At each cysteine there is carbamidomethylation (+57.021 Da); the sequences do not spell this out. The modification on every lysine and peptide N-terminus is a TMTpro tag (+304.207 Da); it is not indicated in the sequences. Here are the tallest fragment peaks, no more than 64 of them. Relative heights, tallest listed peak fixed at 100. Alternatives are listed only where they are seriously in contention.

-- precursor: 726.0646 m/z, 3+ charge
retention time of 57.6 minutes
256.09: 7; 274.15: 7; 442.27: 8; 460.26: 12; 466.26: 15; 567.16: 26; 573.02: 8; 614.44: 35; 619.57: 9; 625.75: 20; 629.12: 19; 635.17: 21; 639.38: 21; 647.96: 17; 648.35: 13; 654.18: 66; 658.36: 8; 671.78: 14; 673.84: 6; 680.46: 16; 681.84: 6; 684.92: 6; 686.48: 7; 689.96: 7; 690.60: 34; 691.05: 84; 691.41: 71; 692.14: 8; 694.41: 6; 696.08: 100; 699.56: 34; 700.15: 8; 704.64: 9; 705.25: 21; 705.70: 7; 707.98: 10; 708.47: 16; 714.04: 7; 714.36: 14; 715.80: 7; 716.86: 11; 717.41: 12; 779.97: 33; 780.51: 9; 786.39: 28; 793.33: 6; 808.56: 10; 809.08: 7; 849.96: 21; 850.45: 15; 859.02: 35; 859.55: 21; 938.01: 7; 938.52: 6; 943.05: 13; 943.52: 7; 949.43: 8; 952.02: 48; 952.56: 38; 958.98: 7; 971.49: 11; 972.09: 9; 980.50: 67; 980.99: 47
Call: HGKPAQYPAGTWGPT (99%)
Chemical formula: C88[13C]14H152N22[15N]4O26
Monoisotopic mass: 2175.1722 Da
Bonds covered: 8 of 14
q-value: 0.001
From protein: Glucose-6-phosphate 1-dehydrogenase (zwf, A0A291Q587)
Residues: 439-453
Taxon: Streptomyces formicae
Order taken from the database: G2-Q6, P8-A9, P14-T15
Matched peaks: 256.09 -> y_3-H2O, 274.15 -> y_3, 442.27 -> b_1, 460.26 -> y_4, 614.44 -> b_6(2+), 635.17 -> b_12(3+), 654.18 -> b_13(3+), 696.08 -> b_7(2+), 779.97 -> b_9(2+), 786.39 -> y_8, 808.56 -> b_10(2+), 849.96 -> b_11-H2O(2+), 859.02 -> b_11(2+), 943.05 -> b_12-H2O(2+), 949.43 -> y_9, 952.02 -> b_12(2+), 971.49 -> b_13-H2O(2+), 980.50 -> b_13(2+)

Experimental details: Source species: Streptomyces formicae. Conditions of this sample: material: whole-cell biomass; medium: SFM agar; time: 5 days growth. The proteins had been digested by trypsin. Instrument = Orbitrap Eclipse; fragmentation = CID. Fragments were measured at unit resolution, so match them within 0.5 m/z.